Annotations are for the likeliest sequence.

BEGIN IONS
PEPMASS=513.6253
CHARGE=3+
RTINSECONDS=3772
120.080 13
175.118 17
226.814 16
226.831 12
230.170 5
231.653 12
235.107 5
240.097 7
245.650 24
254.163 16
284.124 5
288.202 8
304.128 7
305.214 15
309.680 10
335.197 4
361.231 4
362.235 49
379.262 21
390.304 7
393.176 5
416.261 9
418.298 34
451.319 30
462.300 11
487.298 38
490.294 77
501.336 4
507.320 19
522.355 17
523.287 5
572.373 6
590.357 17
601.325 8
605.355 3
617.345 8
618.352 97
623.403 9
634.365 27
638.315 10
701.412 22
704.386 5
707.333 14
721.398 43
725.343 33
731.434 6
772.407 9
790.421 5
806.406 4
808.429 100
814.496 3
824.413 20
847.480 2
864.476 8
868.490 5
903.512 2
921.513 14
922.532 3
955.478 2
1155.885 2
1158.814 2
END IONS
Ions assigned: y1 +R at 175.12, y2 +L at 288.20, y3 +Q at 416.26, y4 +A at 487.30, y5 +F at 634.37, y6 +S at 721.40, y7 +S at 808.43, y8 +L at 921.51, b1 +(tmtpro)-G at 362.24, b2 +Q at 490.29, b3 +Q at 618.35, b4 +L at 731.43, y5-NH3 at 617.35, y7-H2O at 790.42, b3-NH3 at 601.33, a2 at 462.30, a3 at 590.36, internal SF at 235.11, internal SSFA at 393.18, immonium F at 120.08, whole tag at 305.21
Peptide: (tmtpro)-GQQLSSFAQLR, probability 99%
PTMs: a TMTpro tag on the N-terminus | Chemical formula: C61[13C]7H112N18[15N]2O20 | Bond coverage: 10 of 10 | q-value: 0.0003 | Observed mass: 1537.854 Da | Order taken from the database: none

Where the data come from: Peptides were produced with trypsin as the protease. The spectra were recorded on Orbitrap Fusion Lumos.